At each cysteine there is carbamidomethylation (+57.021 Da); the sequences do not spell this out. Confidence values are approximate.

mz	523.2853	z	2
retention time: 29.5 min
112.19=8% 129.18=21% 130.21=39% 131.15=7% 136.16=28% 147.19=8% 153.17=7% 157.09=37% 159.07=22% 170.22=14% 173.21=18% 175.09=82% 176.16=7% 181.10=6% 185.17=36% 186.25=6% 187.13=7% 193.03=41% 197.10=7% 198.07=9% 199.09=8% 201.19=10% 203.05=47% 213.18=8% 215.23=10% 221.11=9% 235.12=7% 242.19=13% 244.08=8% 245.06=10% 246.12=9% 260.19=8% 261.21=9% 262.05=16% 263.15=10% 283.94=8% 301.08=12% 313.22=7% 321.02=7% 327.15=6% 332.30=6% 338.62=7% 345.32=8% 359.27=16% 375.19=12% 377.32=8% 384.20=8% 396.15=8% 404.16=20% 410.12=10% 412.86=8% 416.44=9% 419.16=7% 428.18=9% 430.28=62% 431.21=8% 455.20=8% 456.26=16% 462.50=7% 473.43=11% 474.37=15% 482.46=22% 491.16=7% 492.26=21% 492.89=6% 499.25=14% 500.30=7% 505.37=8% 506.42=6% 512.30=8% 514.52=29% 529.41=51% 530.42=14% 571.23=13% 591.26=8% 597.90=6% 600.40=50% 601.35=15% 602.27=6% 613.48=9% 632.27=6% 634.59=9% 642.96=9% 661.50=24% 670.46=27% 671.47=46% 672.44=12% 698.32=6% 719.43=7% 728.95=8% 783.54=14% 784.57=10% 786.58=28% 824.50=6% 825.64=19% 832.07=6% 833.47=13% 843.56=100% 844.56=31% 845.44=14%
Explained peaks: 359.27 [y3 +IAR], 430.28 [y4 +A], 529.41 [y5 +V], 600.40 [y6 +A], 671.47 [y7 +A], 786.58 [y8 +D], 843.56 [y9 +G], 203.05 [b2 +TT], 260.19 [b3 +G], 375.19 [b4 +D], 157.09 [y1-H2O], 512.30 [y5-NH3], 185.17 [b2-H2O], 242.19 [b3-H2O], 428.18 [b5-H2O], 499.25 [b6-H2O], 175.09 [a2 or y1], 514.52 [precursor-H2O++], 431.21 [y4 isotope], 530.42 [y5 isotope], 601.35 [y6 isotope], 672.44 [y7 isotope], 844.56 [y9 isotope]
ID: TTGDAAVAIAR 0.99
Mods: none | Chemical formula: C43H76N14O16 | Calculated mass: 1044.5564 Da | Error: -0.3 ppm | Share of listed intensity explained: 46% | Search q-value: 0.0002 | Taxon: Methylorubrum extorquens | Observed mass: 1044.556 Da | Order not fixed by the main ion series: I9-R11

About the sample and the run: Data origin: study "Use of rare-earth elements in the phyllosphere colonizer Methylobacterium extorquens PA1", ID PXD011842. Biological source: Methylorubrum extorquens PA1. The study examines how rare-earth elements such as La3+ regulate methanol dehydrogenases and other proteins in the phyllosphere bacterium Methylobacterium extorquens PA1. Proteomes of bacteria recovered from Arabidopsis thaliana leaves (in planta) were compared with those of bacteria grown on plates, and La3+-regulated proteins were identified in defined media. Proteins were digested with trypsin. Note that the data were acquired on Orbitrap Fusion with HCD fragmentation. Fragment tolerance: 0.5 m/z.